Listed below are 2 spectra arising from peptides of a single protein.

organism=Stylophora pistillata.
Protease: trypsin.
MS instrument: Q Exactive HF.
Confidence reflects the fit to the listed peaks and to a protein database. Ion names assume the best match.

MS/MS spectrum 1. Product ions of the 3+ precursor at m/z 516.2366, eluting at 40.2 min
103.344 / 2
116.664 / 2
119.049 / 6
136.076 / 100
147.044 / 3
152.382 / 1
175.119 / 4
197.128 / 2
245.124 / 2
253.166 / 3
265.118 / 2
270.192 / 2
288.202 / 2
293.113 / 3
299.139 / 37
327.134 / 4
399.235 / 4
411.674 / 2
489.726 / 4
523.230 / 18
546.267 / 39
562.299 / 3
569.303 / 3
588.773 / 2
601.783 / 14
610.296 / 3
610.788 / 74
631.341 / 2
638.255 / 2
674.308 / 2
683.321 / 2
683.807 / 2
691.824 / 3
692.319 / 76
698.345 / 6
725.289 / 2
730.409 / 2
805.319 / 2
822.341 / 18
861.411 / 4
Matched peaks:
175.12,y1 +R
523.23,y4 +TC[+57.0215]S
638.26,y5 +D
725.29,y6 +S
822.34,y7 +P
411.67,y7++
489.73,y8++ +R
546.27,y9++ +L
610.79,y10++ +Q[+0.9840]
692.32,y11++ +Y
327.13,b2 +YY
245.12,y2-NH3
805.32,y7-NH3
601.78,y10-H2O++
683.32,y11-H2O++
683.81,y11-NH3++
299.14,a2
265.12,internal-YQ[+0.9840]-CO
270.19,internal-LR
293.11,internal-YQ[+0.9840]
399.24,internal-Q[+0.9840]LR
562.30,internal-YQ[+0.9840]LR
136.08,immonium Y
Call: YYQ[+0.9840]LRPSDTC[+57.0215]SR
ID confidence: 99%

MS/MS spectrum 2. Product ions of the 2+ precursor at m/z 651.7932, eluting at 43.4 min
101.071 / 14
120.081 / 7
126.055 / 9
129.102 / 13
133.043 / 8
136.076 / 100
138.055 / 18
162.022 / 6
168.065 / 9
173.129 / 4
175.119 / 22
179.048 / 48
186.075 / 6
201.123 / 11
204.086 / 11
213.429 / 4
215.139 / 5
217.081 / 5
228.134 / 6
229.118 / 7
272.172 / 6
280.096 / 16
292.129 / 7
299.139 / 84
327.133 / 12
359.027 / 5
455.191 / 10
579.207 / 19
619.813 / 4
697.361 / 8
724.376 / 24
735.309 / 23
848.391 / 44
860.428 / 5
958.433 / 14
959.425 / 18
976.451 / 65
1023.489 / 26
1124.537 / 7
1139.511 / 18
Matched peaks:
179.05,y1 +C[+57.0215]
280.10,y2 +T
579.21,y5 +PSD
735.31,y6 +R
848.39,y7 +L
976.45,y8 +Q
1139.51,y9 +Y
327.13,b2 +YY
455.19,b3 +Q
724.38,b5 +LR
1023.49,b8 +PSD
1124.54,b9 +T
958.43,y8-H2O
959.43,y8-NH3
299.14,a2
217.08,internal-DT
292.13,internal-YQ
101.07,immonium Q
133.04,immonium C(cam)
136.08,immonium Y
Call: YYQLRPSDTC[+57.0215]
ID confidence: 99%

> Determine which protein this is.
Sushi domain-containing protein (M1TA67).

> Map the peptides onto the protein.
YYQLRPSDTC (171-180), YYQLRPSDTCSR (171-182).

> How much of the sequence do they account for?
Together they cover 12 out of 457 residues (3%).